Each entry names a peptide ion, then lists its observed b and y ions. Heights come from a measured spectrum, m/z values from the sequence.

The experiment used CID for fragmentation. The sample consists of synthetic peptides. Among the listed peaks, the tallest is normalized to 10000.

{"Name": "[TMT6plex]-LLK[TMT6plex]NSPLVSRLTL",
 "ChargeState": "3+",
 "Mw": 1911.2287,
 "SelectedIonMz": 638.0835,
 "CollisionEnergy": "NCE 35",
 "msms": [[343.254, 2000, "b_1"], [407.302, 2666, "b_3^2"], [456.338, 1333, "b_2"], [464.323, 4333, "b_4^2"], [493.306, 667, "y_9^2"], [507.839, 10000, "b_5^2"], [589.367, 1666, "y_5"], [612.908, 7666, "b_7^2"], [662.442, 3333, "b_8^2"], [688.435, 1333, "y_6"], [705.958, 2333, "b_9^2"], [728.956, 2000, "y_11^2"], [785.498, 7334, "y_12^2"], [801.519, 667, "y_7"], [813.596, 667, "b_3"], [891.074, 333, "b_12^2"], [898.572, 5669, "y_8"], [985.604, 1333, "y_9"], [1099.647, 1000, "y_10"]]}

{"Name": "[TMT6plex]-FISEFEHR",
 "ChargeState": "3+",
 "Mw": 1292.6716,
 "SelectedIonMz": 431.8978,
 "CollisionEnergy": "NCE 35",
 "msms": [[156.593, 1200, "y_2^2"], [175.119, 1500, "y_1"], [221.114, 500, "y_3^2"], [294.648, 8799, "y_4^2"], [312.178, 6299, "y_2"], [359.169, 1500, "y_5^2"], [377.239, 1700, "b_1"], [402.685, 3501, "y_6^2"], [441.220, 5000, "y_3"], [490.323, 6001, "b_2"], [560.287, 2800, "b_7^2"], [577.355, 3301, "b_3"], [588.289, 8701, "y_4"], [706.397, 10000, "b_4"], [717.331, 1500, "y_5"], [804.363, 400, "y_6"], [853.466, 1000, "b_5"], [982.508, 500, "b_6"]]}

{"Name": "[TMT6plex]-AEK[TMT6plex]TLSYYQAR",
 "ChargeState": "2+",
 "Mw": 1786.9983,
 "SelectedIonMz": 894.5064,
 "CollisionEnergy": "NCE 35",
 "msms": [[301.207, 488, "b_1"], [374.215, 732, "y_3"], [430.250, 1464, "b_2"], [501.323, 975, "b_5^2"], [537.278, 1464, "y_4"], [544.839, 1219, "b_6^2"], [626.371, 1951, "b_7^2"], [679.885, 9512, "y_9^2"], [700.341, 2195, "y_5"], [707.903, 3660, "b_8^2"], [744.406, 2927, "y_10^2"], [771.932, 10000, "b_9^2"], [787.508, 9268, "b_3"], [807.451, 7803, "b_10^2"], [900.457, 975, "y_7"], [1001.505, 6099, "y_8"], [1088.672, 1219, "b_6"], [1251.735, 1464, "b_7"], [1358.763, 2927, "y_9"], [1414.798, 2195, "b_8"], [1487.806, 1219, "y_10"], [1542.857, 1464, "b_9"], [1613.894, 5122, "b_10"]]}

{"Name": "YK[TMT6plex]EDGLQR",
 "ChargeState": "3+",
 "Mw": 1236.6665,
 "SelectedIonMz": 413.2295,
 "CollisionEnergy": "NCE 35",
 "msms": [[175.119, 2000, "y_1"], [208.634, 200, "y_3^2"], [237.145, 200, "y_4^2"], [261.168, 4299, "b_2^2"], [294.659, 300, "y_5^2"], [303.178, 5400, "y_2"], [325.689, 5098, "b_3^2"], [359.180, 2000, "y_6^2"], [383.203, 9800, "b_4^2"], [416.262, 300, "y_3"], [468.255, 1200, "b_6^2"], [473.283, 7300, "y_4"], [521.328, 10000, "b_2"], [532.285, 700, "b_7^2"], [537.809, 3701, "y_7^2"], [588.310, 4800, "y_5"], [650.371, 500, "b_3"], [717.353, 2300, "y_6"], [765.398, 100, "b_4"]]}

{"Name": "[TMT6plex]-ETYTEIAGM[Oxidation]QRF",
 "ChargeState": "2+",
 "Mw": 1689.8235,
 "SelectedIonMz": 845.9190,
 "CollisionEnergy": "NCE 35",
 "msms": [[322.187, 492, "y_2"], [359.213, 5083, "b_1"], [450.246, 1476, "y_3"], [460.260, 3279, "b_2"], [484.237, 328, "y_8^2"], [534.761, 164, "y_9^2"], [597.281, 492, "y_4"], [623.324, 4753, "b_3"], [654.303, 2788, "y_5"], [724.371, 3770, "b_4"], [725.340, 4917, "y_6"], [763.380, 7539, "b_11^2"], [838.424, 4753, "y_7"], [853.414, 10000, "b_5"], [966.498, 8853, "b_6"], [967.467, 4263, "y_8"], [1037.535, 9834, "b_7"], [1068.514, 3606, "y_9"], [1094.557, 2952, "b_8"], [1231.578, 2131, "y_10"], [1241.592, 1803, "b_9"], [1332.625, 5903, "y_11"], [1369.651, 820, "b_10"]]}

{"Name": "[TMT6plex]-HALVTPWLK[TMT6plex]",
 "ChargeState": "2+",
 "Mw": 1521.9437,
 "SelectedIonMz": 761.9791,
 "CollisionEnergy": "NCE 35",
 "msms": [[367.229, 3401, "b_1"], [376.276, 2800, "y_1"], [437.273, 300, "y_5^2"], [438.266, 5000, "b_2"], [489.360, 2300, "y_2"], [543.350, 100, "y_7^2"], [551.350, 7402, "b_3"], [574.345, 200, "b_8^2"], [650.419, 8198, "b_4"], [675.439, 1500, "y_3"], [751.466, 3401, "b_5"], [772.492, 10000, "y_4"], [848.519, 200, "b_6"], [873.540, 8901, "y_5"], [972.608, 5601, "y_6"], [1034.599, 700, "b_7"], [1085.692, 4700, "y_7"], [1147.682, 1400, "b_8"], [1156.729, 4199, "y_8"]]}

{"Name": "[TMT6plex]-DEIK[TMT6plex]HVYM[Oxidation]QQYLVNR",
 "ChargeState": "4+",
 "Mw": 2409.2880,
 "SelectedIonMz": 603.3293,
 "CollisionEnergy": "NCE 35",
 "msms": [[289.162, 200, "y_2"], [345.197, 200, "b_1"], [361.218, 1200, "b_5^3"], [388.230, 1100, "y_3"], [394.241, 1400, "b_6^3"], [448.596, 1700, "b_7^3"], [460.751, 100, "y_7^2"], [472.794, 600, "b_4^2"], [474.240, 200, "b_2"], [497.607, 2900, "b_8^3"], [501.314, 1500, "y_4"], [534.269, 500, "y_8^2"], [540.294, 2200, "b_9^3"], [541.324, 3601, "b_5^2"], [582.980, 10000, "b_10^3"], [587.324, 6401, "b_3"], [590.858, 1700, "b_6^2"], [615.800, 600, "y_9^2"], [637.334, 1600, "b_11^3"], [646.359, 300, "y_13^3"], [664.378, 2700, "y_5"], [665.335, 1100, "y_10^2"], [672.390, 1700, "b_7^2"], [675.029, 600, "b_12^3"], [689.373, 200, "y_14^3"], [708.052, 400, "b_13^3"], [733.864, 500, "y_11^2"], [745.908, 1100, "b_8^2"], [792.436, 800, "y_6"], [809.937, 400, "b_9^2"], [873.966, 400, "b_10^2"], [920.495, 700, "y_7"], [1067.530, 300, "y_8"], [1230.594, 200, "y_9"]]}

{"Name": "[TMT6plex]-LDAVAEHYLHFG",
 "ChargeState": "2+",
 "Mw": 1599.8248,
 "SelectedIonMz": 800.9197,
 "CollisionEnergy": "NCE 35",
 "msms": [[343.254, 700, "b_1"], [360.167, 1400, "y_3"], [458.281, 1300, "b_2"], [473.251, 500, "y_4"], [483.266, 2800, "b_7^2"], [529.318, 300, "b_3"], [564.798, 5000, "b_8^2"], [621.340, 5400, "b_9^2"], [628.387, 900, "b_4"], [629.796, 400, "y_11^2"], [636.314, 500, "y_5"], [689.869, 10000, "b_10^2"], [699.424, 1300, "b_5"], [763.404, 8501, "b_11^2"], [773.373, 1801, "y_6"], [828.466, 2200, "b_6"], [902.416, 200, "y_7"], [965.525, 1700, "b_7"], [973.453, 400, "y_8"], [1072.521, 200, "y_9"], [1128.589, 2200, "b_8"], [1143.558, 800, "y_10"], [1241.673, 4099, "b_9"], [1258.585, 400, "y_11"]]}

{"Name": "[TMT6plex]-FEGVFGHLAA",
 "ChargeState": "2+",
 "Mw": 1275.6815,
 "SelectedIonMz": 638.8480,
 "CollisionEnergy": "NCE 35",
 "msms": [[377.239, 400, "b_1"], [468.257, 100, "y_5"], [502.264, 10000, "b_7^2"], [506.281, 600, "b_2"], [558.806, 7798, "b_8^2"], [594.324, 6802, "b_9^2"], [615.325, 300, "y_6"], [662.371, 600, "b_4"], [809.440, 700, "b_5"], [866.461, 1899, "b_6"], [1003.520, 600, "b_7"]]}

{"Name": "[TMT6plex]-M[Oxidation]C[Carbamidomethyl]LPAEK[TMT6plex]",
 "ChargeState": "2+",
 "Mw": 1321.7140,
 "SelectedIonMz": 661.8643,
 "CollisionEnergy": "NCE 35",
 "msms": [[376.276, 3701, "y_1"], [377.206, 1600, "b_1"], [473.765, 300, "y_6^2"], [505.318, 1000, "y_2"], [537.236, 1200, "b_2"], [576.355, 500, "y_3"], [650.320, 2900, "b_3"], [673.408, 10000, "y_4"], [747.373, 200, "b_4"], [786.492, 1500, "y_5"], [818.410, 400, "b_5"], [946.523, 2800, "y_6"], [947.453, 3101, "b_6"]]}

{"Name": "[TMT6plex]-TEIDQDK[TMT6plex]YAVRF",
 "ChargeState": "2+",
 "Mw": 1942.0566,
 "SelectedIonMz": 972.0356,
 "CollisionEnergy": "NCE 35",
 "msms": [[322.187, 100, "y_2"], [331.218, 300, "b_1"], [421.256, 100, "y_3"], [460.260, 1400, "b_2"], [492.293, 300, "y_4"], [506.811, 800, "y_6^2"], [564.324, 200, "y_7^2"], [573.345, 800, "b_3"], [628.353, 2500, "y_8^2"], [644.861, 400, "b_7^2"], [655.356, 500, "y_5"], [685.867, 400, "y_9^2"], [688.371, 6699, "b_4"], [726.393, 500, "b_8^2"], [742.409, 1000, "y_10^2"], [761.911, 800, "b_9^2"], [806.930, 900, "y_11^2"], [811.445, 800, "b_10^2"], [816.430, 700, "b_5"], [889.496, 4099, "b_11^2"], [931.457, 8999, "b_6"], [1012.614, 10000, "y_6"], [1127.641, 600, "y_7"], [1255.700, 5601, "y_8"], [1288.715, 300, "b_7"], [1370.727, 900, "y_9"], [1451.778, 300, "b_8"], [1483.811, 700, "y_10"], [1522.815, 300, "b_9"], [1612.853, 400, "y_11"], [1621.884, 300, "b_10"]]}